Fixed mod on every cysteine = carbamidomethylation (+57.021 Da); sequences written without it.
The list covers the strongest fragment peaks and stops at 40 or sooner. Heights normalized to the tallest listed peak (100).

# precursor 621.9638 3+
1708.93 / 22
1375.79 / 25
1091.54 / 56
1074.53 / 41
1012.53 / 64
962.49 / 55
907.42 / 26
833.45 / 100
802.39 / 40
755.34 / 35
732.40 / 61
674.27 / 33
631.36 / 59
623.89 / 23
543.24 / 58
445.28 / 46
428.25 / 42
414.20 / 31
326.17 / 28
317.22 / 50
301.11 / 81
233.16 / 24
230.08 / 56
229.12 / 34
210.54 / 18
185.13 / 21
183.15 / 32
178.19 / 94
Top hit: NDALEMVEETTWQGLK
Conf.: very strong
Formula: C80H126N20O29S | Theoretical neutral mass: 1862.8720 Da | Precursor error: -1.3 ppm | Explained intensity: 65% | Backbone bonds with an ion: 12 of 15
Ion assignments:
1708.93 / 22 unknown
1375.79 / 25 unknown
1091.54 / 56 y9
1074.53 / 41 unknown
1012.53 / 64 unknown
962.49 / 55 y8
907.42 / 26 unknown
833.45 / 100 y7
802.39 / 40 unknown
755.34 / 35 b7-18
732.40 / 61 y6
674.27 / 33 b6
631.36 / 59 y5
623.89 / 23 unknown
543.24 / 58 b5
445.28 / 46 y4
428.25 / 42 y4-17
414.20 / 31 b4
326.17 / 28 unknown
317.22 / 50 y3
301.11 / 81 b3
233.16 / 24 unknown
230.08 / 56 b2
229.12 / 34 int(VE)
210.54 / 18 unknown
185.13 / 21 int(AL)
183.15 / 32 unknown
178.19 / 94 unknown

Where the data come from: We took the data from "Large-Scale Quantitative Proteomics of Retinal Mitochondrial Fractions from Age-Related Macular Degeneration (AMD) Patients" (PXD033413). The sample was obtained from Homo sapiens. Recorded for this sample: material: retinal pigment epithelium, organelle-enriched fraction; clinical group: early AMD (Minnesota Grading System stage 2). Enzyme used for proteolysis: trypsin. Acquisition instrument: Orbitrap Fusion Lumos.